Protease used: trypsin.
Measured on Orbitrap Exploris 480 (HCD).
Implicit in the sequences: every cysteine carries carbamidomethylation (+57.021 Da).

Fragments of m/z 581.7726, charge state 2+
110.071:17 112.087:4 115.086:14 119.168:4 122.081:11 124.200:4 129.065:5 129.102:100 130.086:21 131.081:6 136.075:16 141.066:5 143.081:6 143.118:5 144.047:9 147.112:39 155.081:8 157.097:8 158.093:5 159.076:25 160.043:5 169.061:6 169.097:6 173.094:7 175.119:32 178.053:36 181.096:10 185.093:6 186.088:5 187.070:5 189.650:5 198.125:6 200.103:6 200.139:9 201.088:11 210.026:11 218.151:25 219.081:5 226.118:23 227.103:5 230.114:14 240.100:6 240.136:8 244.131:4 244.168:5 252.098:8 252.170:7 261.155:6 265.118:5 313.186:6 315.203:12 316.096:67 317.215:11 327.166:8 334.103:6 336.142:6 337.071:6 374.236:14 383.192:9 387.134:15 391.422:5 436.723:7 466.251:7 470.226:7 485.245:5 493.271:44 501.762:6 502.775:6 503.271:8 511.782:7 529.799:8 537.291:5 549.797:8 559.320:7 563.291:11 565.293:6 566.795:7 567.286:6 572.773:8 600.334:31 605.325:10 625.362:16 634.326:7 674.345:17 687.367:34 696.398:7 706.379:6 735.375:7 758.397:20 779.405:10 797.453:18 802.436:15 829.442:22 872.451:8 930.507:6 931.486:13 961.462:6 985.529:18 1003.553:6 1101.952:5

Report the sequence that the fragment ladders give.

Neutral mass 1161.531 Da (precursor m/z 581.7726, 2+).

y ladder, starting at 19.018 for water plus a proton, read from the C-terminus:
y1 147.112: +128.094 = K
y2 218.151: +71.039 = A
y3 317.215: +99.064 = V
y4 374.236: +57.021 = G
y5 503.271: +129.035 = E
y6 600.334: +97.063 = P
y7 687.367: +87.033 = S
y8 758.397: +71.030 = A
y9 829.442: +71.045 = A
Mass difference, last y ion to MH+: 333.10 = a gap, perhaps M(+15.99) + W

b-ion ladder, read starting at the N-terminus, from a single proton (1.007):
b? 187.070: +186.063 = a gap, perhaps W, or A + D, or E + G
b? 334.103: +147.033 = M(+15.99)

These steps get as far as {186.063}M(+15.99)AASPEGVAK, leaving the gaps open.

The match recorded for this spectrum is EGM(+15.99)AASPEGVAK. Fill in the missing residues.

- EG: calculated 186.064, observed 186.063
The peptide's calculated mass is 1161.534 Da.

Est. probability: 99%
Explained peaks: y1-H2O at 129.102; b3-H2O at 316.096; y1 at 147.112; y7 at 687.367; y6 at 600.334; y2 at 218.151; a2 at 159.076; y9 at 829.442; y1-NH3 at 130.086; y8 at 758.397; b4-H2O at 387.134; y4 at 374.236; y3 at 317.215; y2-H2O at 200.139; int(PEGV) at 383.192; parent-H2O++ at 572.773; int(AASP) at 327.166; y5 at 503.271; b3 at 334.103; b2-H2O at 169.061; b2 at 187.070
Looks chimeric with: SAAEKDAEIAR [z=2] - y1 at 175.119; b3 at 230.114; y5 at 559.320; y6 at 674.345; y7 at 802.436